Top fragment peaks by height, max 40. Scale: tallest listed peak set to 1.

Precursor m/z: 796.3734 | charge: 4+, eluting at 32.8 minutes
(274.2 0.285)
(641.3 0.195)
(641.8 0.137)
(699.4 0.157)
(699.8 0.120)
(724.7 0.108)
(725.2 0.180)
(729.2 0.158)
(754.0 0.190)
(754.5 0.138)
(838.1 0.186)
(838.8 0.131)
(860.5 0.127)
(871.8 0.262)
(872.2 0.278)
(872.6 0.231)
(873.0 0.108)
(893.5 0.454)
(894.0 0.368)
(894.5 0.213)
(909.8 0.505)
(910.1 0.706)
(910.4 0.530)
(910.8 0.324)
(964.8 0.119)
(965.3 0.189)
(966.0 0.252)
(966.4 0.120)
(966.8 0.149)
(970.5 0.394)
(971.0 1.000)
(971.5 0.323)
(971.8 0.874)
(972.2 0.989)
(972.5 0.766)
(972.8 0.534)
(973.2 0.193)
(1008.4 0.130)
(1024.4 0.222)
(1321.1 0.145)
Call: LGVWNTNAFADHAPYLMPQETGNHEDVR, highly likely
Calculated monoisotopic mass: 3181.4676 Da
Intensity explained: 20%
Bonds covered: 5 of 27
Protein match: Beta-galactosidase (Blon_2334, B7GNN6)
Position in protein: 904-931
Organism: Bifidobacterium longum
Measured neutral mass: 3181.464 Da
Residues whose order the peaks leave open: L1-W4, T6-A13, P14-M17, P18-D26, V27-R28
Fragment matches: y2 (274.2), y11^2+ (641.3), y15^2+ (893.5), y23^3+ (872.2), y24^3+ (910.1), b13^2+ (699.4), b26^3+ (970.5)

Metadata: Organisms in this study: Bifidobacterium longum subsp. infantis and Bifidobacterium longum subsp. infantis ATCC 15697 = JCM 1222 = DSM 20088. Recorded for this sample: strain: ATCC 15697 (UMA 272); material: cells; medium: modified MRS with L-cysteine 0.03% only; time: mid-exponential phase. Proteins were proteolysed with trypsin. The instrument was Orbitrap Fusion. Expect fragment mass errors of up to 0.5 m/z.